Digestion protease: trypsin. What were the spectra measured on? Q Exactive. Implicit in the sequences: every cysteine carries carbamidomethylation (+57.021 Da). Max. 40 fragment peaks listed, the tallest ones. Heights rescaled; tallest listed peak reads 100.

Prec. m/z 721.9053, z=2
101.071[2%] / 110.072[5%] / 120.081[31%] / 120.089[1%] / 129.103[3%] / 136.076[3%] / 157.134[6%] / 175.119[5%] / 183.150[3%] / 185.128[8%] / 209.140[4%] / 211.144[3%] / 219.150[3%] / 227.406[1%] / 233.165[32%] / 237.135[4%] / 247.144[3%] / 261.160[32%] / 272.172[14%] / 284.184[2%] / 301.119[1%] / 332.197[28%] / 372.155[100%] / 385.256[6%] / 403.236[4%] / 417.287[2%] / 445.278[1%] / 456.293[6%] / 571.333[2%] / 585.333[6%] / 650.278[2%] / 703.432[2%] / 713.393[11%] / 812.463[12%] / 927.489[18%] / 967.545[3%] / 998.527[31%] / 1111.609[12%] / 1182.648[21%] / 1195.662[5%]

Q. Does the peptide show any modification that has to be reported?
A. No, none.

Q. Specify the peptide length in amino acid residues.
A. Number of residues: 13.

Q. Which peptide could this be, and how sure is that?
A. FLALADVQEALPR
Match confidence: 99%

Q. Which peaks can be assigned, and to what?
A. Q immonium (101.071) | F immonium (120.081) | internal-LA-CO (157.134) | y1 (175.119) | internal-LP-CO (183.150) | internal-LA (185.128) | internal-LP (211.144) | a2 (233.165) | b2 (261.160) | y2 (272.172) | b3 (332.197) | y3 (385.256) | a4 (417.287) | b4 (445.278) | y4 (456.293) | y5 (585.333) | y6 (713.393) | y7 (812.463) | y8 (927.489) | y9 (998.527) | y10 (1111.609) | y11 (1182.648)

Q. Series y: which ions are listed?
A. y1, y2, y3, y4, y5, y6, y7, y8, y9, y10 and y11.

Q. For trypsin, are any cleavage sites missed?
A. No missed cleavages.

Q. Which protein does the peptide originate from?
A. Metallophosphoesterase (MXAN_0267, Q1DFM5), residues 145 to 157.

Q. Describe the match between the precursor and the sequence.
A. Calculated m/z 721.9037 implies an error of +2.2 ppm.